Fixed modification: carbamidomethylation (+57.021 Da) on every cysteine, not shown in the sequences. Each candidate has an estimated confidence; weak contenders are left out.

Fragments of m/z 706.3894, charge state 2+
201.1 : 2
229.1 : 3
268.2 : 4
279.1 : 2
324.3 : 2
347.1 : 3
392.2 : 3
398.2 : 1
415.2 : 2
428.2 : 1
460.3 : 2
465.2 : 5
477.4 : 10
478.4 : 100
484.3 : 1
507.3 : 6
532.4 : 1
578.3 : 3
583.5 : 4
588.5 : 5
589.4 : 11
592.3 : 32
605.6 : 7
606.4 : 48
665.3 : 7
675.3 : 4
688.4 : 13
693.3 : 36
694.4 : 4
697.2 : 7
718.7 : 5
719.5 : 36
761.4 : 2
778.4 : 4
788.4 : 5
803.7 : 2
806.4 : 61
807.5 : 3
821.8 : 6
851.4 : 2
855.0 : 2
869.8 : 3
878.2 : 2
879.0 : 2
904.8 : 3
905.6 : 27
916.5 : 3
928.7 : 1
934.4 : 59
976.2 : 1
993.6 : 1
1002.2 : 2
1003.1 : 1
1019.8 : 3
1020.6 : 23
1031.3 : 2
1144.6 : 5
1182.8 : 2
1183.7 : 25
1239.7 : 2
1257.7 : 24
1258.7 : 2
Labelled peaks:
a2+ 201.1
b2+ 229.1
y2+ 268.2
b3+ 392.2
y4-H2O+ 460.3
y4+ 478.4
b4+ 507.3
y5-H2O+ 588.5
y5-NH3+ 589.4
y9++ 592.3
y5+ 606.4
a5+ 665.3
b5-H2O+ 675.3
b5+ 693.3
b5+ isotope 694.4
y6+ 719.5
a6+ 778.4
b6-H2O+ 788.4
b6+ 806.4
b6+ isotope 807.5
y7+ 905.6
b7-H2O+ 916.5
b7+ 934.4
y8+ 1020.6
b9+ 1144.6
y9+ 1183.7
b10-H2O+ 1239.7
b10+ 1257.7
b10+ isotope 1258.7
Rank 1: DIYDWLQPLLK[Label:13C(6)15N(2)]
Certainty: 99%
Molecular formula: C62[13C]6H102N12[15N]2O18 | Mass error: +0.3 ppm | Bond coverage: 8 of 10 | Protein: Disulfide oxidoreductase (NWMN_0808, A0A0H3KBR1) | Position in protein: 31-41 | Organism: Staphylococcus aureus | Order taken from the database: D1-I2, P8-L9

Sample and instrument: Taxonomy: Staphylococcus aureus subsp. aureus str. Newman. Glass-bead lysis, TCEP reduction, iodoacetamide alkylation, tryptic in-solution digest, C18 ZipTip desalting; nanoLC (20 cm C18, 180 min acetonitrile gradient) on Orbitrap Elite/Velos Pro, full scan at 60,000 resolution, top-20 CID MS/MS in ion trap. Recorded for this sample: strain: Newman; material: cells; medium: chemically defined medium without methionine; treatment: methionine addition after methionine deprivation; dose: 10 mM methionine. Enzyme: trypsin. Fragments were measured at unit resolution, so match them within 0.5 m/z.